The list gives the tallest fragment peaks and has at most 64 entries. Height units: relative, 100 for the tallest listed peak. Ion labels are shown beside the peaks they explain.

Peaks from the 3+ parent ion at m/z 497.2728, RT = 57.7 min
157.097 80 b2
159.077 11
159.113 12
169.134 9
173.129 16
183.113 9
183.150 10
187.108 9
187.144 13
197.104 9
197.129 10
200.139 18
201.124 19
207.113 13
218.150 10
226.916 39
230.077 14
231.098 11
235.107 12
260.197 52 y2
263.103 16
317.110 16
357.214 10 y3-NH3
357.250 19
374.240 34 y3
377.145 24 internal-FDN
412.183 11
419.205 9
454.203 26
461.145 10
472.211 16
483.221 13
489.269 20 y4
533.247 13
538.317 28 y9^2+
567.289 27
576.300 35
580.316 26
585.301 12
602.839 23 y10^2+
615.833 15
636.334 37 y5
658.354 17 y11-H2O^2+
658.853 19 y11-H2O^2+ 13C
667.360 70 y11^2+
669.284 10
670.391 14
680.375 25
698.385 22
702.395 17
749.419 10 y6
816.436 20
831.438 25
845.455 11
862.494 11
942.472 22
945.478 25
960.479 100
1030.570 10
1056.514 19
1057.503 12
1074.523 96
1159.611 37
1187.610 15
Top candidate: GVEEGRLIFDNLK
Estimated confidence: high, 99%
Mods: none; Chemical formula: C66H108N18O21; Calculated mass: 1488.7936 Da; Precursor error: +2.0 ppm; Intensity explained: 30%; From protein: Sodium/potassium-transporting ATPase subunit alpha (A4LAB2); Location: 766-778; Precursor neutral mass: 1488.797 Da; Termini: one end was not made by the enzyme; Residues the ladder does not order: G1-V2, G5-L7, L12-K13

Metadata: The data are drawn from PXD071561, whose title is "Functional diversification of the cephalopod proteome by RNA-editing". Organism(s): Doryteuthis pealeii. The proteins had been digested by trypsin. Setup: Orbitrap Exploris 480, HCD.